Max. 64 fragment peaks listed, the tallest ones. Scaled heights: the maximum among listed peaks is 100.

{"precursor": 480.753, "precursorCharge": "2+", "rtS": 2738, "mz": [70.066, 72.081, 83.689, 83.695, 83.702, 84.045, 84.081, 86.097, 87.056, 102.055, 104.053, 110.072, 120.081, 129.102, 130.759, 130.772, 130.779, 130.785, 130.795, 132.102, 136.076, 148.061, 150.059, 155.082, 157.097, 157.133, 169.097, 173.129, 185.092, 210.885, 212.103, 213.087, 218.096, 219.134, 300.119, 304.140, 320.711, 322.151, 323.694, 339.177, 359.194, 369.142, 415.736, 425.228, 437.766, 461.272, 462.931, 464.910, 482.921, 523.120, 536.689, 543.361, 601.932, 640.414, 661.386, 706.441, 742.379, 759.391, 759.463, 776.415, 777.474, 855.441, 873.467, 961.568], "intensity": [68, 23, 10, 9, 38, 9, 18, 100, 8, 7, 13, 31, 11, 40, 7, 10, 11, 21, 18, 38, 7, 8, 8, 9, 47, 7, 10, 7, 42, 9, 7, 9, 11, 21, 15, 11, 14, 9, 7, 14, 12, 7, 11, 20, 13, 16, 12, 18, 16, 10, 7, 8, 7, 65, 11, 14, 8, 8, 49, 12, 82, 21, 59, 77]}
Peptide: SPDSLKNSL
Certainty: 99%
PTMs: none; Cleavages seen: 6 of 8; From protein: Inositol polyphosphate 4-phosphatase type II (INPP4B, O15327); Position in protein: 439-447; Organism: Homo sapiens
Identified fragments: 86.097 (imm. L/I), 70.066 (imm. P), 873.467 (y8), 157.097 (a2), 185.092 (b2), 132.102 (y1), 219.134 (y2), 84.081 (imm. K-17), 461.272 (y4), 300.119 (b3), 776.415 (y7), 661.386 (y6), 759.391 (y7-17), 87.056 (imm. N), 742.379 (b7), 369.142 (b4-18)

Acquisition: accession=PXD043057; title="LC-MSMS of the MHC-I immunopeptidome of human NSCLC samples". The sample was obtained from Homo sapiens. There was no protease digestion in this experiment. Data were collected on orbitrap.